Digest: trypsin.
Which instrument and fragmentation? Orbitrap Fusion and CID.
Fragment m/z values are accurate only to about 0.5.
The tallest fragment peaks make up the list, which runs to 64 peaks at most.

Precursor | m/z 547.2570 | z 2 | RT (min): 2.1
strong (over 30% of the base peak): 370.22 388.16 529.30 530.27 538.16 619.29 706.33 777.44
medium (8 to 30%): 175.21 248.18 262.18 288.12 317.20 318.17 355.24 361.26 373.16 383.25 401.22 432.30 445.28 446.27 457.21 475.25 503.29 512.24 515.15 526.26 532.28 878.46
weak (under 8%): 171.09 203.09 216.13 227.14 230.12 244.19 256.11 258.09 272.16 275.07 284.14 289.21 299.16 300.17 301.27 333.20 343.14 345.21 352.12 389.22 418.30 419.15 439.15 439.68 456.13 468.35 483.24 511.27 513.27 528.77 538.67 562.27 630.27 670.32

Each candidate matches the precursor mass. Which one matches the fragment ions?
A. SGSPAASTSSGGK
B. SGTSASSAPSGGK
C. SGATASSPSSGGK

C. b and y ions matched to peaks: 3 for A, 5 for B and 12 for C.

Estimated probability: 99%
Ions assigned: p-H2O²⁺ at 538.16, y8 at 706.33, y9 at 777.44, y7 at 619.29, b5 at 388.16, b5-H2O at 370.22, y6 at 532.28, y10 at 878.46, b4 at 317.20, b6 at 475.25, b6-H2O at 457.21, b4-H2O at 299.16, b3 at 216.13, y3-NH3 at 244.19, b7 at 562.27, y5-NH3 at 418.30